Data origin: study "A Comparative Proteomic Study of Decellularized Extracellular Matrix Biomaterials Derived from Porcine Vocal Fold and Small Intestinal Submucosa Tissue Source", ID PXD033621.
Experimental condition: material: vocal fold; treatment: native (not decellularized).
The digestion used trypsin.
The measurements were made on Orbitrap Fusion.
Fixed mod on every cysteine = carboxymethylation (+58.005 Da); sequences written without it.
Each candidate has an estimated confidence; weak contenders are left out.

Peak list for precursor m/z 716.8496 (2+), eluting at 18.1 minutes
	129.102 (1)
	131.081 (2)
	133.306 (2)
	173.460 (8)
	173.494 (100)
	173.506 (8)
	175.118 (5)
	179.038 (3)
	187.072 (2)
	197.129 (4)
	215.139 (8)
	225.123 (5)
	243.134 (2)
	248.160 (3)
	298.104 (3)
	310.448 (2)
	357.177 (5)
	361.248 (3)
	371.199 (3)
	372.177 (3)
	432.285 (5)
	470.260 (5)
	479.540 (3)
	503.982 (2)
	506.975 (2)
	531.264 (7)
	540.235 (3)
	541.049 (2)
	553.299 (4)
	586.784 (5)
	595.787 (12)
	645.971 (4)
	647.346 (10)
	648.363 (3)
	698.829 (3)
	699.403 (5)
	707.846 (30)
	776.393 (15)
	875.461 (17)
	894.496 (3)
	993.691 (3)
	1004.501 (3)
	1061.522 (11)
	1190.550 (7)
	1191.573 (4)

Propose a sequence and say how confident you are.
ELEGEVESEQKR (secure, 99%)

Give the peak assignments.
175.12 y1
187.07 internal EG
215.14 a2
225.12 b2-H2O
243.13 b2
372.18 b3
531.26 y9²⁺
540.24 b5-H2O
586.78 y10-H2O²⁺
595.79 y10²⁺
647.35 y5
707.85 precursor-H2O²⁺
776.39 y6
875.46 y7
1004.50 y8
1061.52 y9
1190.55 y10

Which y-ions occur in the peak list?
y1, y5, y6, y7, y8, y9 and y10.

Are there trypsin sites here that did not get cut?
Missed after K11; count 1.

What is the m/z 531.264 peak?
m/z: 531.264 | Ion: y9²⁺ | Description: the last 9 residues (GEVESEQKR), charge 2+